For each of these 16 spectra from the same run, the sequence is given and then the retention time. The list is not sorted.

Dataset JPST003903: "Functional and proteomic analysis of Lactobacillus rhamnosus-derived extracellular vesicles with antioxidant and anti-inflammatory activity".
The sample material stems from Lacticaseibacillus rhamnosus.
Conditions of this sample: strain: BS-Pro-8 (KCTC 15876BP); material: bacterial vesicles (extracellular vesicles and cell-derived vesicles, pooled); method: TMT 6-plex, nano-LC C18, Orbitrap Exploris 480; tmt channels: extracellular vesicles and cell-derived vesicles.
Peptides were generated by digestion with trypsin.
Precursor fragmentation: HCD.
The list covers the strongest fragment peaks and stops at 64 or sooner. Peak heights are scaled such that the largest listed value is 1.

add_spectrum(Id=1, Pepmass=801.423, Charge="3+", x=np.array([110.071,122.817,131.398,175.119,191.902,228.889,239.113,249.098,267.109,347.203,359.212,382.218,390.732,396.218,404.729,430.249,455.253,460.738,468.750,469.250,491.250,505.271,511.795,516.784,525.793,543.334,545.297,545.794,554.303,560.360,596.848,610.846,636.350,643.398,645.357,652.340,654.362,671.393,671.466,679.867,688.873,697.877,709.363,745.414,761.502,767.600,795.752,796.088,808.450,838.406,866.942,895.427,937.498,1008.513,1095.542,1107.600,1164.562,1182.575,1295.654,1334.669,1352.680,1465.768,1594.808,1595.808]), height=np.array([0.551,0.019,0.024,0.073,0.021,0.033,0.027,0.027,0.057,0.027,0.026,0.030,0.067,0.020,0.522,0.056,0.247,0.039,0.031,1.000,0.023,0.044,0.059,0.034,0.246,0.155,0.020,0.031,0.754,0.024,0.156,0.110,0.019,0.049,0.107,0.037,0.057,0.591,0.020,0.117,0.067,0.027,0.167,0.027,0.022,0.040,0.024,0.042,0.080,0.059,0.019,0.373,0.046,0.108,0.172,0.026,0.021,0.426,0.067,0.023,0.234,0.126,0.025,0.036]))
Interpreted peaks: y1 (175.119); y3 (347.203); y5 (505.271); y6 (652.340); y7 (709.363); y8 (838.406); y9 (895.427); y10 (1008.513); y11 (1095.542); y12 (1182.575); y13 (1295.654); y14 (1352.680); y15 (1465.768); y16 (1594.808); b1 (359.212); b2 (430.249); b3 (543.334); b4 (671.393); b5 (808.450); b5++ (404.729); b6 (937.498); b6++ (469.250); b7++ (525.793); b8 (1107.600); b8++ (554.303); b9++ (610.846); b10++ (654.362); b11++ (697.877); y12-H2O (1164.562); y14-H2O (1334.669); b5-NH3++ (396.218); b6-NH3++ (460.738); b7-H2O++ (516.784); b8-H2O++ (545.297); b8-NH3++ (545.794); b10-H2O++ (645.357); b11-H2O++ (688.873); b12-H2O++ (745.414); a4 (643.398); prec-NH3+++ (795.752); HE-CO internal (239.113); HE-H2O internal (249.098); HE internal (267.109); imm H (110.071); prec-NH3+++ iso1 (796.088); y16 iso1 (1595.808)
Hits:
- (tmt)-EALQHELGISSIGEGFGTATR | 0.99
Retention time: 116.4 min

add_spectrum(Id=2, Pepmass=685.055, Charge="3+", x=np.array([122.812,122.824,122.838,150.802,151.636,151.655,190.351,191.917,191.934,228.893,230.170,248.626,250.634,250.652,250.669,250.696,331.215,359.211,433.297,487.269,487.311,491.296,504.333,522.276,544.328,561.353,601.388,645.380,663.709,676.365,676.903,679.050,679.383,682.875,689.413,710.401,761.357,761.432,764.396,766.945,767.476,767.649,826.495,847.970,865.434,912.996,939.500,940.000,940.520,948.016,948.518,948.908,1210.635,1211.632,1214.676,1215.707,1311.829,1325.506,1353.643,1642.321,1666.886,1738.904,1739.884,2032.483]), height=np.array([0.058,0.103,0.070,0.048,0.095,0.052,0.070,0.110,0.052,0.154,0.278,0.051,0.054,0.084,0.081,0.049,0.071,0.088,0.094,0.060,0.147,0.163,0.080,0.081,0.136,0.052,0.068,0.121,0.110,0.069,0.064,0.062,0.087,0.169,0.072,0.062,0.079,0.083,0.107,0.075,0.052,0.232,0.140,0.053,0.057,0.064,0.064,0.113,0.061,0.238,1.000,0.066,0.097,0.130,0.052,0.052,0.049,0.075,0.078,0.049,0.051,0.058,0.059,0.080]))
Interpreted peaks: y2 (433.297); y3 (561.353); y4 (689.413); y8++ (645.380); y11++ (847.970); b1 (359.211); b2 (522.276); b4 (764.396); b8++ (682.875); y3-NH3 (544.328); a1 (331.215); prec-H2O+++ (679.050); prec-NH3+++ (679.383); tag ion (230.170)
Hits:
- (tmt)-EYIEAGK(tmt)DQQGK(tmt) | 0.99
Retention time: 56.8 min

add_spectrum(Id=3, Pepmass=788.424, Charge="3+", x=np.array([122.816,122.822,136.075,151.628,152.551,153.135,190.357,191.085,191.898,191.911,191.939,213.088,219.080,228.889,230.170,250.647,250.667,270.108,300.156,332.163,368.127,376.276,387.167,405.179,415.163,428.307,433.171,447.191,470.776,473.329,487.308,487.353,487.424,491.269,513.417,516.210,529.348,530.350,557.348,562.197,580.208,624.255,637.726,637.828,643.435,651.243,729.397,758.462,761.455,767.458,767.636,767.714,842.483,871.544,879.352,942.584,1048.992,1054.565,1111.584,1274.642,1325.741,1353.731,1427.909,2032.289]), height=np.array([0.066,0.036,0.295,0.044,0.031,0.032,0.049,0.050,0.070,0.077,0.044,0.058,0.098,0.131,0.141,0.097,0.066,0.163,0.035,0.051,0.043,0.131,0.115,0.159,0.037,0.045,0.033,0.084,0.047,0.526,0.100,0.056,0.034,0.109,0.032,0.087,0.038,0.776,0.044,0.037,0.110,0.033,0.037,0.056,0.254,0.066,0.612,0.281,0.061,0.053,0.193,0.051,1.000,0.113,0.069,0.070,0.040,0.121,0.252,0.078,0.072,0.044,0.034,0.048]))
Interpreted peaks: y1 (376.276); y2 (473.329); y3 (530.350); y4 (643.435); y5 (758.462); y6 (871.544); y7 (942.584); b2 (428.307); b3 (557.348); b5 (729.397); b6 (842.483); b8 (1054.565); b9 (1111.584); b10 (1274.642); M(ox)A-CO internal (191.085); PD internal (213.088); M(ox)A internal (219.080); PDG internal (270.108); ALD internal (300.156); M(ox)AL internal (332.163); GYM(ox) internal (368.127); PDGY internal (433.171); M(ox)ALD internal (447.191); PDGYM(ox) internal (580.208); PDGYM(ox)A internal (651.243); imm Y (136.075); tag ion (230.170)
Hits:
- (tmt)-VVEGDIPDGYM(ox)ALDIGPK(tmt) | 0.99
Retention time: 132.4 min

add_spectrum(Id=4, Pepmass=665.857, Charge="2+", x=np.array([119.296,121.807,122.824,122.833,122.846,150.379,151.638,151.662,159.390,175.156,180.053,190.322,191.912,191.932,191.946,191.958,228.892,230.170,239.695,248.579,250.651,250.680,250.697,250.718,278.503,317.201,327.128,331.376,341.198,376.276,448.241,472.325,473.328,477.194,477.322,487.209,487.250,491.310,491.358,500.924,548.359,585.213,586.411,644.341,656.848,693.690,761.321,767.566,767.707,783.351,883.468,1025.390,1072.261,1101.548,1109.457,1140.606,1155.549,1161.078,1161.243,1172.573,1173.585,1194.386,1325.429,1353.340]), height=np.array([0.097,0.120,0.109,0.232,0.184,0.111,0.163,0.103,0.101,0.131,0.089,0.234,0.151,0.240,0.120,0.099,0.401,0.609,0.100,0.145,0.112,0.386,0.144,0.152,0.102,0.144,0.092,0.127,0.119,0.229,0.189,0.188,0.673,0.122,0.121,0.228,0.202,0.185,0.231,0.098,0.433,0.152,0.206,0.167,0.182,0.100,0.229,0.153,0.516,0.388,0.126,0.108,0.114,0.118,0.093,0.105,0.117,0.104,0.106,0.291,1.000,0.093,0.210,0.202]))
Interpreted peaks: y1 (376.276); y2 (477.322); y3 (548.359); y6 (883.468); b1 (317.201); b2 (448.241); b5 (783.351); b3-H2O (487.250); prec-H2O++ (656.848); tag ion (230.170)
Hits:
- (tmt)-SMGYDATK(tmt) | 0.99
Retention time: 54.8 min

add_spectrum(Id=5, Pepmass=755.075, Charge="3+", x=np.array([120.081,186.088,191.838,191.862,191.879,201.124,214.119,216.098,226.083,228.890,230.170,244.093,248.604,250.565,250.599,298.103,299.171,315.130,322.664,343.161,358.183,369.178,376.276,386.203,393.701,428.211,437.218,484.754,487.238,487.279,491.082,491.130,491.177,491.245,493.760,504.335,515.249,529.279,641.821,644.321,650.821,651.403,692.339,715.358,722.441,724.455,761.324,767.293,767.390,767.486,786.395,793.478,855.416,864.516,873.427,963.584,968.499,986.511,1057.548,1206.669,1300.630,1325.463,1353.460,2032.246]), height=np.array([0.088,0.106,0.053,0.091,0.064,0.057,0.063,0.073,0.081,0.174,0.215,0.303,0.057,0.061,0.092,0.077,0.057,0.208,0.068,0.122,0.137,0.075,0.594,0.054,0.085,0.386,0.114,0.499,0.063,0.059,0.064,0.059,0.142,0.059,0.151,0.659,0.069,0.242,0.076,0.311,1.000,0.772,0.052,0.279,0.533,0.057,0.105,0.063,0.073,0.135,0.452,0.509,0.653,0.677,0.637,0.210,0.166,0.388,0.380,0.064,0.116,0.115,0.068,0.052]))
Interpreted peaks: y1 (376.276); y2 (504.335); y3 (651.403); y4 (722.441); y5 (793.478); y6 (864.516); y7 (963.584); y9 (1206.669); b4 (644.321); b5 (715.358); b6 (786.395); b7 (873.427); b8 (986.511); b9 (1057.548); b11 (1300.630); b7-H2O (855.416); b8-H2O (968.499); AN internal (186.088); SI internal (201.124); AAA internal (214.119); NE-CO internal (216.098); NE-H2O internal (226.083); NE internal (244.093); IAN internal (299.171); ANE internal (315.130); NEV internal (343.161); SIAN internal (386.203); IANE internal (428.211); imm F (120.081); tag ion (230.170)
Hits:
- (tmt)-NANDAASIANEVAAAFQK(tmt) | 0.99
Retention time: 144.8 min

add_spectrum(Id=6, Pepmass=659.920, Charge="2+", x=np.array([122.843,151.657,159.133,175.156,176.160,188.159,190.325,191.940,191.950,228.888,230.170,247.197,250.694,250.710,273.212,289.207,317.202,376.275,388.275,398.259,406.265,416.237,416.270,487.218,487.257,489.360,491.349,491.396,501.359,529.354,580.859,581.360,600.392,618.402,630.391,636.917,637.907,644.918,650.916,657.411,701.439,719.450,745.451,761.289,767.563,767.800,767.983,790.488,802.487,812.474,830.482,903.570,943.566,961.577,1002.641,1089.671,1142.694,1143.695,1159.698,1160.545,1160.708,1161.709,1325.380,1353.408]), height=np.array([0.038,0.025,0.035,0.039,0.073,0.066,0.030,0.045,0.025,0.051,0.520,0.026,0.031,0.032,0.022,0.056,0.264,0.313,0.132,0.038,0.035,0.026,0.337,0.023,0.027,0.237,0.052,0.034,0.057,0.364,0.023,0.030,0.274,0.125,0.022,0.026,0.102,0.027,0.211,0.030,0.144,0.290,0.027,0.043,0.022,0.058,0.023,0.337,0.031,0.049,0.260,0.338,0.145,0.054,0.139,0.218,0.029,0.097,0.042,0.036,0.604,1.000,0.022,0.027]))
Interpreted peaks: y1 (376.275); y2 (489.360); y3 (618.402); y4 (719.450); y5 (790.488); y6 (903.570); y7 (1002.641); b1 (317.202); b2 (416.270); b3 (529.354); b4 (600.392); b5 (701.439); b6 (830.482); b7 (943.566); b2-H2O (398.259); b6-H2O (812.474); a1 (289.207); a2 (388.275); a3 (501.359); a6 (802.487); prec-H2O++ (650.916); tag ion (230.170)
Hits:
- (tmt)-SVLATELK(tmt) | 0.99
Retention time: 93.3 min

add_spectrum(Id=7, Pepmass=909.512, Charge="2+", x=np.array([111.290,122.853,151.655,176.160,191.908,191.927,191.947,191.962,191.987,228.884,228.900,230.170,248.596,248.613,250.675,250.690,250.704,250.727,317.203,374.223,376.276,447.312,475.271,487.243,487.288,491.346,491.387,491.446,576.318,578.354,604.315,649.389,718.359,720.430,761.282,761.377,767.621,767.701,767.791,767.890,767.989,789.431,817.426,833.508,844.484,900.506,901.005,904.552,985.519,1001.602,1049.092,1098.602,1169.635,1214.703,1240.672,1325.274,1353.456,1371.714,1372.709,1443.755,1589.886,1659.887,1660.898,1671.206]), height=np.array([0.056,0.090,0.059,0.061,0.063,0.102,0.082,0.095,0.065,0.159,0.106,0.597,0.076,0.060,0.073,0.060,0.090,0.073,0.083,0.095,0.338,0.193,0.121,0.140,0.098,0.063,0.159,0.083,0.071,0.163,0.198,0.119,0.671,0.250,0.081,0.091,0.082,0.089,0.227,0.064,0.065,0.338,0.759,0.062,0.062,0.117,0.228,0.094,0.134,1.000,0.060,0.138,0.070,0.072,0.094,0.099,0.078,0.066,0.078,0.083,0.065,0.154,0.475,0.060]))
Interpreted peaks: y1 (376.276); y2 (447.312); y3 (578.354); y4 (649.389); y5 (720.430); y6 (833.508); y7 (904.552); y8 (1001.602); y10 (1214.703); b1 (317.203); b2 (374.223); b3 (475.271); b4 (604.315); b5 (718.359); b6 (817.426); b8 (985.519); b9 (1098.602); b10 (1169.635); b11 (1240.672); b12 (1371.714); a4 (576.318); a6 (789.431); prec-H2O++ (900.506); prec-NH3++ (901.005); tag ion (230.170); b12 iso1 (1372.709)
Hits:
- (tmt)-SGTENVPAIAAMAK(tmt) | 0.99
Retention time: 104.2 min

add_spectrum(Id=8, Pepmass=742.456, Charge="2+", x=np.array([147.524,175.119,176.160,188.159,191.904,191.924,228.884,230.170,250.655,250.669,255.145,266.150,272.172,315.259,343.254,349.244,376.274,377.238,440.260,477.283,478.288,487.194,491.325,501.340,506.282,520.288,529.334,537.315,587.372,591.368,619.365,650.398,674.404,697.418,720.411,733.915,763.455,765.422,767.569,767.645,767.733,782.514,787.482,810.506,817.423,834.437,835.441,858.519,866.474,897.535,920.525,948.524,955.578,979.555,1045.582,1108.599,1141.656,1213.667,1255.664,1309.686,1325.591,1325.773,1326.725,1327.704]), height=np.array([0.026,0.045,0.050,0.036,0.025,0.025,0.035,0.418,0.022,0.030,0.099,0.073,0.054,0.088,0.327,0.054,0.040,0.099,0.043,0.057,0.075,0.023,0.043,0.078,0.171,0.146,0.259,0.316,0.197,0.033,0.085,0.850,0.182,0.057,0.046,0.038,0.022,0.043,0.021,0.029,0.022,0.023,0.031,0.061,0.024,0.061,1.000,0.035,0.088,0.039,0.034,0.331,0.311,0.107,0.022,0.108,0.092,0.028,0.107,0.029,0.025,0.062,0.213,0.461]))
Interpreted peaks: y1 (376.274); y3 (587.372); y4 (674.404); y5 (787.482); y6 (858.519); y7 (955.578); y7++ (478.288); y8 (1141.656); b1 (343.254); b2 (529.334); b4 (697.418); b5 (810.506); b6 (897.535); a1 (315.259); a2 (501.340); a5 (782.514); tag ion (230.170)
Hits:
- (tmt)-LWPAISPNK(tmt) | 0.99
Probably mixed in: (tmt)-FELTDIPPAPR, 2+, precursor 742.92. Ions: y1 (175.119); y2 (272.172); y4 (440.260); b2 (506.282); y5 (537.315); b3 (619.365); y6 (650.398); b4 (720.411); y7 (765.422); b5 (835.441); y8 (866.474); b6 (948.524); y9 (979.555); b7 (1045.582); y10 (1108.599); b9 (1213.667)
Retention time: 119.9 min

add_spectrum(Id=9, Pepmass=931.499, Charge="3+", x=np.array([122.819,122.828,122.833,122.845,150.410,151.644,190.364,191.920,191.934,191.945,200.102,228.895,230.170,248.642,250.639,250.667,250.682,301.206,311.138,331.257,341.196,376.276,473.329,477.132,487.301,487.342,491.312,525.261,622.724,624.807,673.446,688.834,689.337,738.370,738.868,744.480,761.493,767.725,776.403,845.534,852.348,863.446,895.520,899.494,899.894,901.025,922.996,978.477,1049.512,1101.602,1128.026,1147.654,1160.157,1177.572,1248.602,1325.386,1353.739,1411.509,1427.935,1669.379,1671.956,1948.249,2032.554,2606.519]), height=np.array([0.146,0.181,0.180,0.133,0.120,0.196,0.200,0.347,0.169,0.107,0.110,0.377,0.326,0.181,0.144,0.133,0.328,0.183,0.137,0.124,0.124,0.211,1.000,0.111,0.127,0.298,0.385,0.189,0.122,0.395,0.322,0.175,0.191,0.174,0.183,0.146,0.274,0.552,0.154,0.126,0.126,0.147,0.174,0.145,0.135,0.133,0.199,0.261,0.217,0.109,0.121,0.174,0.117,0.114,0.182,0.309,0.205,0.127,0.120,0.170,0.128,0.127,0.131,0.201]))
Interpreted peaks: y1 (376.276); y2 (473.329); y4 (673.446); y5 (744.480); y6 (845.534); y9 (1147.654); b6 (863.446); b7 (978.477); b8 (1049.512); b9 (1177.572); b10 (1248.602); y16-NH3++ (899.494); tag ion (230.170)
Hits:
- (tmt)-TYPNASDAQAQVAVSQSTASLPK(tmt) | 0.99
Retention time: 101.0 min

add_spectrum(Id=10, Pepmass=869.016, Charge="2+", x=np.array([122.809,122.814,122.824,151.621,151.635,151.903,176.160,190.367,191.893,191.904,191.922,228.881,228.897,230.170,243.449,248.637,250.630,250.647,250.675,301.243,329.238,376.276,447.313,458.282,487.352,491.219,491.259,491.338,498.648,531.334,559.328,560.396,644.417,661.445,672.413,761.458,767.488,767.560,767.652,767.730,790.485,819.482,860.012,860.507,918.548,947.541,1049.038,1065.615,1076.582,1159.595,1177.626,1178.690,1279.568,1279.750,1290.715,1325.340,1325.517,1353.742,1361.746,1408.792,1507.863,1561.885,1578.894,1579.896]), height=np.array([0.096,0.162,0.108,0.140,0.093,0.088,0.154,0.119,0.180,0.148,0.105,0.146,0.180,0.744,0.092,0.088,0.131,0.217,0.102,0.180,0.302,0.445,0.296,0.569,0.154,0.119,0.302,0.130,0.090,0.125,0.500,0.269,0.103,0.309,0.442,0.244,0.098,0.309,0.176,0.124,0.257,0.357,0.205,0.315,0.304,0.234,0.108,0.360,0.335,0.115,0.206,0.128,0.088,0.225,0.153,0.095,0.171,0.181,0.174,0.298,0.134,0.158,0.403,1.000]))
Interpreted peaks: y1 (376.276); y2 (447.313); y3 (560.396); y4 (661.445); y5 (790.485); y6 (918.548); y7 (1065.615); y8 (1178.690); y9 (1279.750); y10 (1408.792); b1 (329.238); b2 (458.282); b3 (559.328); b4 (672.413); b5 (819.482); b6 (947.541); b7 (1076.582); b8 (1177.626); b9 (1290.715); b10 (1361.746); y4-NH3 (644.417); a1 (301.243); a3 (531.334); prec-H2O++ (860.012); prec-NH3++ (860.507); tag ion (230.170)
Hits:
- (tmt)-VETLFQETLAK(tmt) | 0.99
Retention time: 138.2 min

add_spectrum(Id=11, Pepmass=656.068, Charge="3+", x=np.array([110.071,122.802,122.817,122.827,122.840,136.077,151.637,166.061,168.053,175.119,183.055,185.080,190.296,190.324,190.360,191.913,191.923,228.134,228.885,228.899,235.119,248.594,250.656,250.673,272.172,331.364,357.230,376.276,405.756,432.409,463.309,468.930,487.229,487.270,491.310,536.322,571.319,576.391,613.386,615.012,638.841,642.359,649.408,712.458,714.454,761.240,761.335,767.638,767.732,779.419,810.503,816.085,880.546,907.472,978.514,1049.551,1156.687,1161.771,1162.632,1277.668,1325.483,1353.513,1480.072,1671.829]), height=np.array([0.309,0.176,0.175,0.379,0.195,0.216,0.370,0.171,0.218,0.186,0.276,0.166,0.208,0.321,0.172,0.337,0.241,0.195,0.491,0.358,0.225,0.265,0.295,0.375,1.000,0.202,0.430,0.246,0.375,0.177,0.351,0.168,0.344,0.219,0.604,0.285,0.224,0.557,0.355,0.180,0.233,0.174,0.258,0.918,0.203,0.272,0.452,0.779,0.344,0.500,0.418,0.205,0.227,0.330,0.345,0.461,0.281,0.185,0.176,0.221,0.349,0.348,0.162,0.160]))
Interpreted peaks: y1 (376.276); y2 (463.309); y3 (576.391); y4++ (357.230); y5 (810.503); y5++ (405.756); b4 (613.386); b5 (712.458); b7 (880.546); b9 (1156.687); imm H (110.071); imm Y (136.077)
Hits:
- (tmt)-VNAVVPAYLPHLSK(tmt) | 0.99
Retention time: 124.8 min

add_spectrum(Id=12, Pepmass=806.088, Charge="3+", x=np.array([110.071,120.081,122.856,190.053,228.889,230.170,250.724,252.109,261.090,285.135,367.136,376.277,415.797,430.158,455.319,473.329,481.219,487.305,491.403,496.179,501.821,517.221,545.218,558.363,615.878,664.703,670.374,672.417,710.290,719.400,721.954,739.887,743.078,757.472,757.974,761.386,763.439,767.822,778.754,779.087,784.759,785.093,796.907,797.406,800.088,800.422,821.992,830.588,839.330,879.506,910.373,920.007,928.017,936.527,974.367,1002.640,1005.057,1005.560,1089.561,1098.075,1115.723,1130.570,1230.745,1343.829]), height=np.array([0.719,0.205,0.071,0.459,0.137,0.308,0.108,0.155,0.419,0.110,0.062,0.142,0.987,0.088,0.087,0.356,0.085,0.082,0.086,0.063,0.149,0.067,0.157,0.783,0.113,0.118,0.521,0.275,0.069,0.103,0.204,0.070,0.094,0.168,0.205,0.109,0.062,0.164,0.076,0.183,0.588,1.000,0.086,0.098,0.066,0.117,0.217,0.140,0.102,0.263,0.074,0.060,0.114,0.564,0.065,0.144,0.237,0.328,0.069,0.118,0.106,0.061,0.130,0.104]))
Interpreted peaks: y1 (376.277); y2 (473.329); y3 (830.588); y3++ (415.797); y5 (1002.640); y5++ (501.821); y6 (1115.723); y6++ (558.363); y7 (1230.745); y7++ (615.878); y8 (1343.829); y8++ (672.417); y9++ (721.954); y10++ (757.472); y11++ (821.992); y12++ (879.506); y13++ (936.527); y14++ (1005.057); y14+++ (670.374); y15+++ (719.400); y16+++ (743.078); b1 (190.053); b2 (261.090); b4 (545.218); b8 (974.367); y2-H2O (455.319); y13-NH3++ (928.017); b4-CH4SO (481.219); b6-CH4SO (710.290); b7-CH4SO (839.330); b8-CH4SO (910.373); a4 (517.221); prec-CH4SO+++ (784.759); prec-H2O+++ (800.088); prec-NH3+++ (800.422); HN internal (252.109); FH internal (285.135); HND internal (367.136); NDEA internal (430.158); HNDE internal (496.179); imm H (110.071); imm F (120.081); tag ion (230.170); y10++ iso1 (757.974); prec-CH4SO+++ iso1 (785.093); y14++ iso1 (1005.560)
Hits:
- (ac)-M(ox)AFHNDEAVLDIGDK(tmt)PK(tmt) | 0.99
Retention time: 104.5 min

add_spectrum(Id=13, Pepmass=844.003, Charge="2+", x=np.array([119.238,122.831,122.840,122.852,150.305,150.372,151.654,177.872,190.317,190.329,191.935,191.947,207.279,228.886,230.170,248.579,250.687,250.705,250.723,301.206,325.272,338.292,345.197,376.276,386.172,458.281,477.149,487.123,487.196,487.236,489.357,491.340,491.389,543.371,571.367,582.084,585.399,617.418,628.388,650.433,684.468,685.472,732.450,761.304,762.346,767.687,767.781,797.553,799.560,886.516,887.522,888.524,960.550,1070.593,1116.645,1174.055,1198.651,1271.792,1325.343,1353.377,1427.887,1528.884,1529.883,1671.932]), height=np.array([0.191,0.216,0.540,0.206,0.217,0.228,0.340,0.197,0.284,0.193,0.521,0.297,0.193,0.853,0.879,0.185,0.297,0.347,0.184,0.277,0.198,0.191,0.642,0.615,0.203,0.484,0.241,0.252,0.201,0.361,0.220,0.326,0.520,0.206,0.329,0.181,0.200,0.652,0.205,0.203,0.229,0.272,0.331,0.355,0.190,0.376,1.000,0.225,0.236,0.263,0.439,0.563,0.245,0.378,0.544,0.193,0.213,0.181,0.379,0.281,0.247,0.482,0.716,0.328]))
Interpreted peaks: y1 (376.276); y2 (489.357); y4 (617.418); y5 (732.450); y7 (960.550); y9 (1116.645); b1 (345.197); b2 (458.281); b3 (571.367); b4 (628.388); b8 (1070.593); b10 (1198.651); a3 (543.371); tag ion (230.170)
Hits:
- (tmt)-DLLGVDLDGAIK(tmt) | 0.99
Retention time: 139.9 min

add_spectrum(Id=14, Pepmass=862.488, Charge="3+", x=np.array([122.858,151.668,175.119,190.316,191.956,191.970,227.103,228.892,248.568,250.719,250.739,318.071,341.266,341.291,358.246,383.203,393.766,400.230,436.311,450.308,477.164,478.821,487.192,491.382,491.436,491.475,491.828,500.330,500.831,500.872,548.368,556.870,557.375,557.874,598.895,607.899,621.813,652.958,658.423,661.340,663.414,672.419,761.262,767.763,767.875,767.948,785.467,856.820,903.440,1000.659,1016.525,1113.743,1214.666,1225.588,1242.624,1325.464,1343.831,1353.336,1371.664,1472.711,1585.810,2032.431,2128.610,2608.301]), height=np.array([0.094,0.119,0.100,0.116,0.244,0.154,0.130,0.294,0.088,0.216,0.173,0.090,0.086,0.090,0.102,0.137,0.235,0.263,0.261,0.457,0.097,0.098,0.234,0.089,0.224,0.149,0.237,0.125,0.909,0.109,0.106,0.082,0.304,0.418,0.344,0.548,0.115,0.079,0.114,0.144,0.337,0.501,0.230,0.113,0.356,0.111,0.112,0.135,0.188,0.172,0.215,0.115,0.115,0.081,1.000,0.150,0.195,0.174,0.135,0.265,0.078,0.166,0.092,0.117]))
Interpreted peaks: y1 (175.119); y3 (400.230); y5 (661.340); y7 (903.440); y8 (1016.525); y10 (1242.624); y10++ (621.813); y11 (1371.664); y12 (1472.711); y13 (1585.810); b3++ (358.246); b4++ (393.766); b5++ (450.308); b6 (1000.659); b6++ (500.831); b7 (1113.743); b7++ (557.375); b8++ (607.899); b9 (1343.831); b9++ (672.419); b11++ (785.467); y3-NH3 (383.203); y10-NH3 (1225.588); b6-H2O++ (491.828); b7-H2O++ (548.368); b8-H2O++ (598.895); b9-H2O++ (663.414); prec-NH3+++ (856.820); EP internal (227.103); b7++ iso1 (557.874)
Hits:
- (tmt)-K(tmt)GAALTITEPELNQNFPQR | 0.99
Retention time: 110.1 min

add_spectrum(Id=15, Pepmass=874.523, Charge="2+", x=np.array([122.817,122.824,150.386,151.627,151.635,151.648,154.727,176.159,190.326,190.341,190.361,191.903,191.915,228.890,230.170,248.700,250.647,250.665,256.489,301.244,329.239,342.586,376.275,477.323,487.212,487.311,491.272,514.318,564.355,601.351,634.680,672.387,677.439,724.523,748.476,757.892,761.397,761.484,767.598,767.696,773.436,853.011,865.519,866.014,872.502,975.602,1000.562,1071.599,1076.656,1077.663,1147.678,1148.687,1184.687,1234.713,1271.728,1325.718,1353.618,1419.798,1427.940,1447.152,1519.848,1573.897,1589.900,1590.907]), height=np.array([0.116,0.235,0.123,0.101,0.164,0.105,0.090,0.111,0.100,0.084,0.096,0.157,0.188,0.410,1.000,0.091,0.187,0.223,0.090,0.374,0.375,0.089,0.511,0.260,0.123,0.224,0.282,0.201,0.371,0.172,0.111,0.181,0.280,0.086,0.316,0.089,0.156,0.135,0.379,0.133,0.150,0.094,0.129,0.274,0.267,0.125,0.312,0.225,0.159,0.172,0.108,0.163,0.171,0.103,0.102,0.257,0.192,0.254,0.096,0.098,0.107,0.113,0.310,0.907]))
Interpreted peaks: y1 (376.275); y2 (477.323); y3 (564.355); y4 (677.439); y5 (748.476); y7 (975.602); y8 (1076.656); y9 (1147.678); y10 (1234.713); y12 (1419.798); b1 (329.239); b3 (514.318); b4 (601.351); b5 (672.387); b6 (773.436); b7 (872.502); b8 (1000.562); b9 (1071.599); b10 (1184.687); a1 (301.244); prec-H2O++ (865.519); tag ion (230.170); y8 iso1 (1077.663)
Hits:
- (tmt)-VGQSATVQALSTK(tmt) | 0.99
Retention time: 82.1 min

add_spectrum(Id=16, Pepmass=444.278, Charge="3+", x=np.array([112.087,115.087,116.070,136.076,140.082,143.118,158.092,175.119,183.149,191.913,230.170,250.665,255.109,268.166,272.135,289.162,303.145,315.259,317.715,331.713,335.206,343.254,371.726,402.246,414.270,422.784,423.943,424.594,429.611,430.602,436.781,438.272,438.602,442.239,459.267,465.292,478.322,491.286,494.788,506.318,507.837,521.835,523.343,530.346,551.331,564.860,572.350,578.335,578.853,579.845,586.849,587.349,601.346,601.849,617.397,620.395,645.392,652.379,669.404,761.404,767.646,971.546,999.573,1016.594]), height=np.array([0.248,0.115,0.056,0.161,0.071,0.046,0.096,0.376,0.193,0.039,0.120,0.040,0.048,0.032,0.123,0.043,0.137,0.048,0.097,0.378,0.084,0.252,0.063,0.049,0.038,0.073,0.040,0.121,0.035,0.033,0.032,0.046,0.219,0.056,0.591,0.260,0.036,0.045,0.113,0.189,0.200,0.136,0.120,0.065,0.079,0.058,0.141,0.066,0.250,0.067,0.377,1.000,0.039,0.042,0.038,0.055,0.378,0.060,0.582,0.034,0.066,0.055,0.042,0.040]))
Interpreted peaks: y1 (175.119); y2 (289.162); y3 (402.246); y4 (459.267); y5 (572.350); y6 (669.404); y6++ (335.206); y8++ (494.788); b1 (343.254); b2 (506.318); b3++ (331.713); b5++ (436.781); b6++ (465.292); b7++ (521.835); b8++ (578.853); y1-NH3 (158.092); y2-NH3 (272.135); y4-NH3 (442.239); y6-NH3 (652.379); y8-NH3 (971.546); b3-NH3 (645.392); b4-NH3++ (371.726); a1 (315.259); a2 (478.322); prec-H2O+++ (438.272); prec-NH3+++ (438.602); PIG internal (268.166); imm R-NH3 (112.087); imm Y (136.076); tag ion (230.170)
Hits:
- (tmt)-LYRPIGINR | 0.99
Retention time: 65.2 min